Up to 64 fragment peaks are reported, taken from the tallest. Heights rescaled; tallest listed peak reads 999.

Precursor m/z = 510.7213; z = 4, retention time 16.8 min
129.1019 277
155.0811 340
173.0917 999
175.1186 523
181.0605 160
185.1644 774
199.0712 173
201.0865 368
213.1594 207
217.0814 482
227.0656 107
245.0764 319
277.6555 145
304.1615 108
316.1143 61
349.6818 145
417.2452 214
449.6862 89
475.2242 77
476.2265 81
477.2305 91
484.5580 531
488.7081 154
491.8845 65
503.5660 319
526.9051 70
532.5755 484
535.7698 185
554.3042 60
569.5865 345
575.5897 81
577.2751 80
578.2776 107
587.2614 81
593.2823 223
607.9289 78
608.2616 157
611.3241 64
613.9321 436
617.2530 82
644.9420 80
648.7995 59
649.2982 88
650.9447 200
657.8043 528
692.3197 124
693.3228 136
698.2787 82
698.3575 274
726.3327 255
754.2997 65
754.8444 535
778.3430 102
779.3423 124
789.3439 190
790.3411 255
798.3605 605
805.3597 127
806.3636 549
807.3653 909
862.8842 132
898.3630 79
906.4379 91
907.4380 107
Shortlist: {"AEDESGHEDRTDSGHIER": 0.99}
Modifications: none
Formula: C79H122N28O36
Error: -0.8 ppm
Bonds covered: 14 of 17
Measured neutral mass: 2038.856 Da
Peak annotations:
129.1019 277 unassigned
155.0811 340 unassigned
173.0917 999 a2
175.1186 523 y1
181.0605 160 unassigned
185.1644 774 unassigned
199.0712 173 int(ES-H2O)
201.0865 368 b2
213.1594 207 unassigned
217.0814 482 int(ES)
227.0656 107 int(ED-H2O)
245.0764 319 int(ED)
277.6555 145 y4²⁺
304.1615 108 y2
316.1143 61 b3
349.6818 145 y6²⁺
417.2452 214 y3
449.6862 89 unassigned
475.2242 77 unassigned
476.2265 81 unassigned
477.2305 91 unassigned
484.5580 531 y12³⁺
488.7081 154 unassigned
491.8845 65 unassigned
503.5660 319 y13³⁺
526.9051 70 unassigned
532.5755 484 y14³⁺
535.7698 185 y9²⁺
554.3042 60 y4
569.5865 345 unassigned
575.5897 81 y15³⁺
577.2751 80 unassigned
578.2776 107 unassigned
587.2614 81 unassigned
593.2823 223 y10²⁺
607.9289 78 unassigned
608.2616 157 unassigned
611.3241 64 y5
613.9321 436 y16³⁺
617.2530 82 unassigned
644.9420 80 unassigned
648.7995 59 y11-H2O²⁺
649.2982 88 y11-H2O²⁺ isotope
650.9447 200 unassigned
657.8043 528 y11²⁺
692.3197 124 unassigned
693.3228 136 unassigned
698.2787 82 unassigned
698.3575 274 y6
726.3327 255 y12²⁺
754.2997 65 unassigned
754.8444 535 y13²⁺
778.3430 102 unassigned
779.3423 124 unassigned
789.3439 190 unassigned
790.3411 255 unassigned
798.3605 605 y14²⁺
805.3597 127 unassigned
806.3636 549 unassigned
807.3653 909 unassigned
862.8842 132 y15²⁺
898.3630 79 unassigned
906.4379 91 unassigned
907.4380 107 unassigned

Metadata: Organism(s): Marchantia polymorpha. Digestion of the proteins employed trypsin. Measured on Orbitrap Exploris 480 (HCD).